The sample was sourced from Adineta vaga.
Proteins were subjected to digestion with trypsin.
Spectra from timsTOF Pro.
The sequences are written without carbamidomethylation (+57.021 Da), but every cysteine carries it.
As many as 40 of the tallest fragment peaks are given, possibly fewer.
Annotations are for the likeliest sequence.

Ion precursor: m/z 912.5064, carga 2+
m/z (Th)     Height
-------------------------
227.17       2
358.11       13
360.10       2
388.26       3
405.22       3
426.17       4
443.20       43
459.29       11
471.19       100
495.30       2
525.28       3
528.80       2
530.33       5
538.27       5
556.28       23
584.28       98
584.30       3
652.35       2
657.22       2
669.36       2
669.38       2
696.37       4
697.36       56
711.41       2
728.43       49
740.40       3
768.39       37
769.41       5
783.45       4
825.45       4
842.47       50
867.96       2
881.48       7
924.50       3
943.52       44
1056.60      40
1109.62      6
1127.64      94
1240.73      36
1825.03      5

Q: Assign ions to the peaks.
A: 227.17 int LI, 358.11 b3+, 388.26 y3+, 443.20 a4+, 459.29 y4+, 471.19 b4+, 528.80 y10++, 530.33 y5+, 556.28 a5+, 584.28 b5+, 669.36 a6+, 697.36 b6+, 711.41 y7-NH3+, 728.43 y7+, 740.40 a7+, 768.39 b7+, 825.45 y8-NH3+, 842.47 y8+, 881.48 b8+, 943.52 y9+, 1056.60 y10+, 1109.62 y11-H2O+, 1127.64 y11+, 1240.73 y12+

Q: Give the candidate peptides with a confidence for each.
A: (pyro)-QMDLIIALTNPTAALQK, probability 99%

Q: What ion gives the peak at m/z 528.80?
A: mz=528.80; ion=y10++; description=the last 10 residues (LTNPTAALQK), charge 2+

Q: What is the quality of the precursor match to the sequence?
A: The calculated m/z is 912.5004, so the error is +6.6 ppm.

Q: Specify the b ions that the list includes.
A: b3, b4, b5, b6, b7 and b8.

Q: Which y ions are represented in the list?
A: y3, y4, y5, y7, y8, y9, y10, y11 and y12.